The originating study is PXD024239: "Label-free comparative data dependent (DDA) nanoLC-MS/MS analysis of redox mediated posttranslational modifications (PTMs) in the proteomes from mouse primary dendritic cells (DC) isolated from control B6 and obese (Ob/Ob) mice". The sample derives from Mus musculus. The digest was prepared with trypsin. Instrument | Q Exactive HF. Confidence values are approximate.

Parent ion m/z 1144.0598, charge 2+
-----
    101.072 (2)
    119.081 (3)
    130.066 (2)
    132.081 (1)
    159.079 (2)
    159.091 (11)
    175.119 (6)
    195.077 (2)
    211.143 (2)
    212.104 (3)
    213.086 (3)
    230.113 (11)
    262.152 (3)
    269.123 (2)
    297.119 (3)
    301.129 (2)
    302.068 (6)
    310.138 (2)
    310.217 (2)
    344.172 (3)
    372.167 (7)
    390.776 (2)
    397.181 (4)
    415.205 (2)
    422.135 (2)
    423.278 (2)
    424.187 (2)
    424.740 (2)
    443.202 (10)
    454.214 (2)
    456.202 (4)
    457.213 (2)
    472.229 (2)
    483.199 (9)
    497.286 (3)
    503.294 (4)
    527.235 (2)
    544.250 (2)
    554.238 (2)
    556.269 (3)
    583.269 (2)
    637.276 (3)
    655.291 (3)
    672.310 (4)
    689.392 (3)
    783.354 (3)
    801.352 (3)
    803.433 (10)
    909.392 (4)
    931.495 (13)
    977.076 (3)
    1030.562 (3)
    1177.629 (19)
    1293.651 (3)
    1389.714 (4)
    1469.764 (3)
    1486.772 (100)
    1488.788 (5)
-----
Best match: TQAGGWAEPPDFVQNSVQLSR
Posterior probability: 0.99
Could also be: none close
Mods: none
Elemental formula: C100H151N29O33
Mass error: +0.9 ppm
Share of listed intensity explained: 68%
Backbone bonds with an ion: 12 of 20
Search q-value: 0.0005
Specificity: one end was not made by the enzyme
Order not shown by the fragments: T1-Q2, A3-A7, P10-D11, S16-V17, Q18-L19
Ion assignments: 1486.772 y13; 1177.629 y10; 931.495 y8; 230.113 b2; 159.091 imm. W; 803.433 y7; 372.167 AGGW internal; 175.119 y1; 672.310 b7; 397.181 b5-H2O; 503.294 y4; 1389.714 y12; 655.291 b7-NH3; 1030.562 y9; 262.152 y2; 801.352 b8; 689.392 y6; 213.086 b2-NH3; 212.104 b2-H2O; 310.138 PPD internal; 583.269 b6-H2O; 301.129 GGW internal; 101.072 imm. Q